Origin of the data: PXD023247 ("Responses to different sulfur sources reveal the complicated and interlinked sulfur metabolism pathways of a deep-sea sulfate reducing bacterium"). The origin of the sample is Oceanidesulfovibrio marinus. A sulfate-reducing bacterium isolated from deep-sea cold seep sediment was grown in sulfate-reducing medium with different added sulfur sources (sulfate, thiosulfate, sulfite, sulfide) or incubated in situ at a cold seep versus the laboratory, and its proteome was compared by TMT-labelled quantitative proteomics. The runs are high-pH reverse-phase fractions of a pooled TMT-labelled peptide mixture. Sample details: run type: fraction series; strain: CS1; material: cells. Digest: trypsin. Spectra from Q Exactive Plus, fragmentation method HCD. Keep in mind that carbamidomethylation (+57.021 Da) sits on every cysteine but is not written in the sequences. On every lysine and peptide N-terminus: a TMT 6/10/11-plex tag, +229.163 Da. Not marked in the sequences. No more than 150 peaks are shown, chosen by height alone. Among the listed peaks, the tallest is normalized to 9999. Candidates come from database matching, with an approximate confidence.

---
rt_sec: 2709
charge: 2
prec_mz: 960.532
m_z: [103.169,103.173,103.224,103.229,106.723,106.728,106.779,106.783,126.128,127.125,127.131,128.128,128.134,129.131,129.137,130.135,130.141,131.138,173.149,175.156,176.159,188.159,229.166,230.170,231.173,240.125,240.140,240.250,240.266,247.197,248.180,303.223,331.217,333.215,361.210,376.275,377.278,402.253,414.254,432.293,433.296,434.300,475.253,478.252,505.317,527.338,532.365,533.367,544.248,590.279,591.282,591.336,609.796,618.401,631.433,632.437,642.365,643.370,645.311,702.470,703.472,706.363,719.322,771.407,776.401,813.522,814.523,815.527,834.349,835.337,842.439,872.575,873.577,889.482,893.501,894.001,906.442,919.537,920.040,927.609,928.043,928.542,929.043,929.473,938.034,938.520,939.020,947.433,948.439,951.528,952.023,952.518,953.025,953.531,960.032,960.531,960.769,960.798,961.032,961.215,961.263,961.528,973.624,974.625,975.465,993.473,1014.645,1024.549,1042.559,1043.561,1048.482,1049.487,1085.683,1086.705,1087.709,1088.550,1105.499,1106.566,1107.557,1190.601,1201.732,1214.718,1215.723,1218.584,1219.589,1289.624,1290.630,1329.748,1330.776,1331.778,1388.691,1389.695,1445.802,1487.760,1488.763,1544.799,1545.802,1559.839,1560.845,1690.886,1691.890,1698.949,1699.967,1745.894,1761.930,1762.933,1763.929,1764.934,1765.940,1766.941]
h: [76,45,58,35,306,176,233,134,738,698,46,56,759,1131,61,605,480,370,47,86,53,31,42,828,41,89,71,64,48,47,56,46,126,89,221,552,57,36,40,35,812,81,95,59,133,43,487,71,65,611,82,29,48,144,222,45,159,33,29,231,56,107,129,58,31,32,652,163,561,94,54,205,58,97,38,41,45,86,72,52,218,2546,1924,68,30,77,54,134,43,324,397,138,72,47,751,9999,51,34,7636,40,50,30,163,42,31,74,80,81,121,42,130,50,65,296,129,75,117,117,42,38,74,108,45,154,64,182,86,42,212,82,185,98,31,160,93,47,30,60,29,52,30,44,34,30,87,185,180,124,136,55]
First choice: MNDEDLTGLAVVGK
Assignment confidence: 0.99
Chemical formula: C77[13C]8H144N18[15N]2O27S | Backbone bonds with an ion: 13 of 13 | Protein match: Acetoin utilization protein (DQK91_17245, A0A6P1ZGC8)
Ions assigned:
reporter	126.128
reporter	127.125
reporter	127.131
reporter	128.128
reporter	128.134
reporter	129.131
reporter	129.137
reporter	130.135
reporter	130.141
reporter	131.138
cleaved tag	230.170
cleaved tag isotope	231.173
a1+	333.215
b1+	361.210
y1+	376.275
y1+ isotope	377.278
y2+	433.296
y2+ isotope	434.300
b2+	475.253
y3+	532.365
y3+ isotope	533.367
b3+	590.279
b3+ isotope	591.282
y4+	631.433
y4+ isotope	632.437
y5+	702.470
y5+ isotope	703.472
b4+	719.322
b5+	834.349
y7+	872.575
y7+ isotope	873.577
b6+	947.433
b6+ isotope	948.439
parent-H2O++	951.528
parent-H2O++ isotope	952.023
parent-H2O++ 2nd isotope	952.518
parent-H2O++ 3rd isotope	953.025
parent++	960.531
parent++ isotope	961.032
parent++ 2nd isotope	961.528
y8+	973.624
y8+ isotope	974.625
b7+	1048.482
b7+ isotope	1049.487
y9+	1086.705
y9+ isotope	1087.709
b8+	1105.499
y10+	1201.732
b9+	1218.584
b9+ isotope	1219.589
b10+	1289.624
b10+ isotope	1290.630
y11+	1330.776
y11+ isotope	1331.778
b11+	1388.691
b11+ isotope	1389.695
y12+	1445.802
b12+	1487.760
b12+ isotope	1488.763
y13+	1559.839
y13+ isotope	1560.845